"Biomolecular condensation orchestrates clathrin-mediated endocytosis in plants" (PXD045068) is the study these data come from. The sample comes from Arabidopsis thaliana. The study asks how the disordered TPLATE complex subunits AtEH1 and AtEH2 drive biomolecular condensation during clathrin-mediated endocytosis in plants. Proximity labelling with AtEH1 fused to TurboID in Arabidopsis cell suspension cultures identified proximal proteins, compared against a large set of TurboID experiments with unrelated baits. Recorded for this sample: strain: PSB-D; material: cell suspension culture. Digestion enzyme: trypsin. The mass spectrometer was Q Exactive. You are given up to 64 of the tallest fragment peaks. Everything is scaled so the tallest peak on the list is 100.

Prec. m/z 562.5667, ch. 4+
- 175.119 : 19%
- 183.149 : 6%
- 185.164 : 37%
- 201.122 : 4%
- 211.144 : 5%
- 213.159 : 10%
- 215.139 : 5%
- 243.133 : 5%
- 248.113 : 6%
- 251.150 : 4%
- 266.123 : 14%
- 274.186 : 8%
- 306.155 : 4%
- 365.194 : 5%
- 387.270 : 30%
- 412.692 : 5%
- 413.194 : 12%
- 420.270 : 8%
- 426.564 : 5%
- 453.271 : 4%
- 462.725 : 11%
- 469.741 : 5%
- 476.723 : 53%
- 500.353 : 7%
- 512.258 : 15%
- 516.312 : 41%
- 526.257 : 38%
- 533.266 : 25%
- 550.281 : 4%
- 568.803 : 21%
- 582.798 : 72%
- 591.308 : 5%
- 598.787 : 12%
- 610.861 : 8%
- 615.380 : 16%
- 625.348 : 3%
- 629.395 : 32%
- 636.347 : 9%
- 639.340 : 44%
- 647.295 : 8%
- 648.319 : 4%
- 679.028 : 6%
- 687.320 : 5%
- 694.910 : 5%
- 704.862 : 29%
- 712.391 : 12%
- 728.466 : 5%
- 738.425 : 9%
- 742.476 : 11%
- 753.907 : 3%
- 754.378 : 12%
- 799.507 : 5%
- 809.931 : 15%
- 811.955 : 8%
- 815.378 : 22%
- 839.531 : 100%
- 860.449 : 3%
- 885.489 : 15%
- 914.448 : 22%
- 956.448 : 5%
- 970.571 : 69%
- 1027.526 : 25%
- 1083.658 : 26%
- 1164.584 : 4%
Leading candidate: IVGAHFFSPAHLMPLLEIVR
ID confidence: possible
Alternatives: IVGAHFFSPAHIMPLLEIVR, possible
Neutral mass: 2246.238 Da
Peak assignments (best match): {"y1": 175.119, "y2": 274.186, "y3": 387.270, "y4": 516.312, "y5": 629.395, "y6": 742.476, "y7": 839.531, "y7 2+": 420.270, "y8": 970.571, "y9": 1083.658, "y10 2+": 610.861, "y12 2+": 694.910, "y13 2+": 738.425, "y14 2+": 811.955, "y15 2+": 885.489, "y16 3+": 636.347, "y18 3+": 679.028, "b2": 213.159, "b6": 625.348, "b10": 1027.526, "b11": 1164.584, "b11 2+": 582.798, "b12 2+": 639.340, "b12 3+": 426.564, "b13 2+": 704.862, "b15 2+": 809.931, "b9-H2O 2+": 469.741, "a2": 185.164, "int PL-CO": 183.149, "int PL": 211.144, "int LE-CO": 215.139, "int LE": 243.133, "int HL": 251.150, "int GAH": 266.123, "int PAH": 306.155, "int VGAH": 365.194, "int GAHF": 413.194, "int PLLE": 453.271, "int PAHLM": 550.281}